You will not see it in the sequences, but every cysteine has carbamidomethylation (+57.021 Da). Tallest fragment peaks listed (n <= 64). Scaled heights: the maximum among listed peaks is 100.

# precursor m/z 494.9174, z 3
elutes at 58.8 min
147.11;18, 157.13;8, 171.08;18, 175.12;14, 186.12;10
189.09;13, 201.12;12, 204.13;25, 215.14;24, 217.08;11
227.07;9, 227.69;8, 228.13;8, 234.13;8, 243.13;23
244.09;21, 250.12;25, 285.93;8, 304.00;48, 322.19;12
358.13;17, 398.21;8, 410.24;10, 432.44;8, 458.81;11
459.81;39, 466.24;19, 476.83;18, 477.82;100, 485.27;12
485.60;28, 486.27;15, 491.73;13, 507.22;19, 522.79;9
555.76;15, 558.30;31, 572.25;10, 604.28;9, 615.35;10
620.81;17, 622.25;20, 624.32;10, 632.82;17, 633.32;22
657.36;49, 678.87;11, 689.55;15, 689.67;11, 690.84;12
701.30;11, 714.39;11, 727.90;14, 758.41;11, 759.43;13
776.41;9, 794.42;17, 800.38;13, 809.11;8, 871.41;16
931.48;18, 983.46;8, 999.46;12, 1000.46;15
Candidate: IELQQAVEHMER
Conf.: near certain
Modifications: none | Chemical formula: C62H103N19O21S | Mass error: +0.5 ppm | Intensity explained: 17% | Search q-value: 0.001 | Source protein: Nucleobindin-2a isoform X1 (nucb2a, A0AC58FXX9) | Residues: 389-400 | Organism: Danio rerio | Residues the ladder does not order: I1-E2, L3-Q4, H9-E11
Assigned peaks:
147.11;18 (n/a), 157.13;8 (n/a), 171.08;18 (n/a), 175.12;14 (y1), 186.12;10 (n/a)
189.09;13 (n/a), 201.12;12 (n/a), 204.13;25 (n/a), 215.14;24 (a2), 217.08;11 (n/a)
227.07;9 (n/a), 227.69;8 (n/a), 228.13;8 (n/a), 234.13;8 (n/a), 243.13;23 (b2)
244.09;21 (n/a), 250.12;25 (n/a), 285.93;8 (n/a), 304.00;48 (n/a), 322.19;12 (n/a)
358.13;17 (n/a), 398.21;8 (n/a), 410.24;10 (n/a), 432.44;8 (n/a), 458.81;11 (n/a)
459.81;39 (n/a), 466.24;19 (n/a), 476.83;18 (n/a), 477.82;100 (n/a), 485.27;12 (n/a)
485.60;28 (n/a), 486.27;15 (n/a), 491.73;13 (y8-NH3 2+), 507.22;19 (n/a), 522.79;9 (n/a)
555.76;15 (y9-NH3 2+), 558.30;31 (n/a), 572.25;10 (y4), 604.28;9 (n/a), 615.35;10 (n/a)
620.81;17 (y10 2+), 622.25;20 (n/a), 624.32;10 (n/a), 632.82;17 (n/a), 633.32;22 (n/a)
657.36;49 (n/a), 678.87;11 (n/a), 689.55;15 (n/a), 689.67;11 (n/a), 690.84;12 (n/a)
701.30;11 (y5), 714.39;11 (n/a), 727.90;14 (n/a), 758.41;11 (n/a), 759.43;13 (n/a)
776.41;9 (n/a), 794.42;17 (n/a), 800.38;13 (y6), 809.11;8 (n/a), 871.41;16 (y7)
931.48;18 (n/a), 983.46;8 (n/a), 999.46;12 (y8), 1000.46;15 (y8 isotope)
Further peaks fit a co-eluting peptide: DQNYPGAIAIHHPNVAEK, charge 4, m/z 494.25; its peaks: 147.11 is y1; 244.09 is b2; 358.13 is b3; 657.36 is y6; 794.42 is y7; 931.48 is y8

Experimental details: The sample derives from Danio rerio. The protein sample was treated with trypsin for digestion. The fragmentation method was HCD, and the measurements were made on Q Exactive HF.